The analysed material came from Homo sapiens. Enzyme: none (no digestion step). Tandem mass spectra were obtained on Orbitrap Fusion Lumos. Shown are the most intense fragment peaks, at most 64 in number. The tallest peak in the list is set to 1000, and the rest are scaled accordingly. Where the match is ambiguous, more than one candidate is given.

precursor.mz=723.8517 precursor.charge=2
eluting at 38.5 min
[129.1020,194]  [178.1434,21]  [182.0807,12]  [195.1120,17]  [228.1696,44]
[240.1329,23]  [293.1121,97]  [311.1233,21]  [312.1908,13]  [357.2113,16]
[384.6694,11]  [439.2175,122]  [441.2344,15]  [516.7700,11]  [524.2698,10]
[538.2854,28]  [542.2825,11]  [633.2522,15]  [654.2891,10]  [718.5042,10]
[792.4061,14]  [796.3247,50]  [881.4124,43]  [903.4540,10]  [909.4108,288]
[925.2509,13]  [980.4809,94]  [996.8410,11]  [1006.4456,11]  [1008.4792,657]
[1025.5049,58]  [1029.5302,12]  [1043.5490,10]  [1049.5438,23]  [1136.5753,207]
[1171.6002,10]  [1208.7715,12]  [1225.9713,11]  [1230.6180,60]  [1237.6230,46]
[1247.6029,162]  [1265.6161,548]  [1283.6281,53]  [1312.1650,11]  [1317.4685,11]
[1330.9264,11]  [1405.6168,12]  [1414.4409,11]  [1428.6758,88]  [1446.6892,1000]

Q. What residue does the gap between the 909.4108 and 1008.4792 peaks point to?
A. Observed difference: 99.0684. Matching residue: valine (V). Residue mass: 99.0684.

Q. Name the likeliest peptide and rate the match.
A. SEMREYIVKEY [secure, 99%]

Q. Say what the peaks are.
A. y1 (182.0807); internal-VK (228.1696); y2-18 (293.1121); y2 (311.1233); internal-VKE (357.2113); y3 (439.2175); y4 (538.2854); b6 (796.3247); a7 (881.4124); b7 (909.4108); a8 (980.4809); b8 (1008.4792); b9 (1136.5753); y9 (1230.6180); a10 (1237.6230); b10-18 (1247.6029); b10 (1265.6161); prec (1446.6892)